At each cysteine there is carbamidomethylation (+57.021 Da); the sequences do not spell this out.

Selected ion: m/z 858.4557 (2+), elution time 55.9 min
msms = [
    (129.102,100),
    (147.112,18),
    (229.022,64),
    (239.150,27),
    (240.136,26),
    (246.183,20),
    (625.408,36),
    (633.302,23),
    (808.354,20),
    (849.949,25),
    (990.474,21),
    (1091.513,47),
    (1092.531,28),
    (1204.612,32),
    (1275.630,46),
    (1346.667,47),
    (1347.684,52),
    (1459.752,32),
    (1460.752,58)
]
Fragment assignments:
ion	m/z
y1 +K	147.11
y2 +V	246.18
y5 +EEE	633.30
y8 +LED	990.47
y9 +T	1091.51
y10 +L	1204.61
y11 +A	1275.63
y12 +A	1346.67
y13 +L	1459.75
b6	625.41
y1-H2O	129.10
b2-H2O	239.15
b2-NH3	240.14
prec-NH3^2+	849.95
Best candidate: KQLAALTLEDEEEVK
Confidence: 99%
Modifications: none | Elemental formula: C74H126N18O28 | Monoisotopic mass: 1714.8989 Da | Cleavages seen: 9 of 14 | Precursor neutral mass: 1714.897 Da | Order not shown by the fragments: K1-Q2, L8-D10

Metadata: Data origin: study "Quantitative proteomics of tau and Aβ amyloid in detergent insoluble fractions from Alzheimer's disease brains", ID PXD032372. Origin (species): Homo sapiens. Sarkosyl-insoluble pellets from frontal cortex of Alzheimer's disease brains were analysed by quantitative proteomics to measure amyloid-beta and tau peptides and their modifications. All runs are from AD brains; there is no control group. The proteins had been digested by Lys-N. For these measurements the instrument was Orbitrap Eclipse and fragmentation was done by HCD.